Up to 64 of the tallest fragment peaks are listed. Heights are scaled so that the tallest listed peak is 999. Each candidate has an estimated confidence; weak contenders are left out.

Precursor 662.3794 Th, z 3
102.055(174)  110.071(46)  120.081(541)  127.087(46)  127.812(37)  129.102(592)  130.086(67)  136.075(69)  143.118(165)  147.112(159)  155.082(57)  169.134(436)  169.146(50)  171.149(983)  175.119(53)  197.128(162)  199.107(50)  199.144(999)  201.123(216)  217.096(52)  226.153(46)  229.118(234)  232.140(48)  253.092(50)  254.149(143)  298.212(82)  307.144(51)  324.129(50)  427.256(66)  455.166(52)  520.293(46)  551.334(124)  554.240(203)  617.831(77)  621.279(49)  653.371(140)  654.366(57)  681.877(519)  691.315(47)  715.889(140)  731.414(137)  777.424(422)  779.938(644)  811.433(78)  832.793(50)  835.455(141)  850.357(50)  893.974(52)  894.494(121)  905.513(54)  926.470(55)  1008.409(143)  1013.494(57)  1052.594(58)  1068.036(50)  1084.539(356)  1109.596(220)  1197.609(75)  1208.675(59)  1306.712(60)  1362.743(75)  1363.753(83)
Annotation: 147.112 = y(1) +K; 551.334 = y(4) +TFR; 777.424 = y(6) +PE; 905.513 = y(7) +K; 1052.594 = y(8) +F; 1109.596 = y(9) +G; 1208.675 = y(10) +V; 1362.743 = y(12) +GP; 681.877 = y(12)^2+; 731.414 = y(13)^2+ +V; 779.938 = y(14)^2+ +P; 199.144 = b(2) +VV; 298.212 = b(3) +V; 427.256 = b(4) +E; 129.102 = y(1)-18; 130.086 = y(1)-17; 835.455 = y(15)-18^2+; 171.149 = a(2); 127.087 = internal-GP-28; 155.082 = internal-GP; 169.134 = internal-PV-28; 197.128 = internal-PV; 201.123 = internal-VE-28; 226.153 = internal-KP; 229.118 = internal-VE; 254.149 = internal-PVG; 102.055 = immonium E; 120.081 = immonium F; 1363.753 = y(12) iso1
Possible sequences: {"VVVEPVGPVGFKPETFRK": 0.99}
Molecular formula: C94H149N23O24 | Precursor error: +0.9 ppm | Matched intensity: 74% | Bond coverage: 12 of 17 | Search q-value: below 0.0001 | Protein match: Large ribosomal subunit protein mL37 (MRPL37, Q9BZE1) | Location: 396-413 | Protein's organism: Homo sapiens | Observed mass: 1984.116 Da | Order not fixed by the main ion series: G7-P8, P13-E14, T15-R17

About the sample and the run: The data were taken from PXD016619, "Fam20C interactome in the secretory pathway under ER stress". Species sampled: Homo sapiens. The sample: strain: HepG2; material: cells; genotype: FLAG-tagged Fam20C overexpression; extract: anti-FLAG immunoprecipitation, in-gel digest. Proteins were digested with trypsin. Instrument: Q Exactive (fragmentation by HCD).